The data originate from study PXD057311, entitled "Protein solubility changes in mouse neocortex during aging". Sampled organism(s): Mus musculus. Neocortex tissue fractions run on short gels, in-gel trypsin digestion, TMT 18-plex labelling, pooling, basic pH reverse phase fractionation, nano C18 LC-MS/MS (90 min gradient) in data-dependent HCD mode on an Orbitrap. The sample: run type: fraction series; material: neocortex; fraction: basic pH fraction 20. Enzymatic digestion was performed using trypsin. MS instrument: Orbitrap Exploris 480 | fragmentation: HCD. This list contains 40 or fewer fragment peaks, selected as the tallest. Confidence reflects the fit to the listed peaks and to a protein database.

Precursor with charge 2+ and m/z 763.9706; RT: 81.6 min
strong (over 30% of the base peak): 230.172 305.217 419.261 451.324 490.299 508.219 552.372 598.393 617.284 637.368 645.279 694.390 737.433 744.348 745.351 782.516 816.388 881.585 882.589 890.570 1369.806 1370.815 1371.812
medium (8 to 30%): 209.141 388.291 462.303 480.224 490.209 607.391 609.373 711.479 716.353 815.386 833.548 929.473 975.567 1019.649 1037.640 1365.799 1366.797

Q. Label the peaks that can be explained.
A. 305.217: cleaved tag, 419.261: b1, 451.324: y1, 462.303: a2, 490.299: b2, 552.372: y2, 609.373: a3, 637.368: b3, 694.390: b4, 833.548: y5, 890.570: y6, 975.567: b7, 1037.640: y7

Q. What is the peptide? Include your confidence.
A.
- (+304.21)-NAFGAPLTK(+304.21)	0.99

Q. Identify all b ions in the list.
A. b1, b2, b3, b4 and b7.

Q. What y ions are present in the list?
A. y1, y2, y5, y6 and y7.

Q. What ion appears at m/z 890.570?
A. Assignment for m/z 890.570: y6, i.e. the last 6 residues (GAPLTK), charge 1+.

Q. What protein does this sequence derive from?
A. Short-chain specific acyl-CoA dehydrogenase, mitochondrial (Acads, Q07417), residues 298 to 306.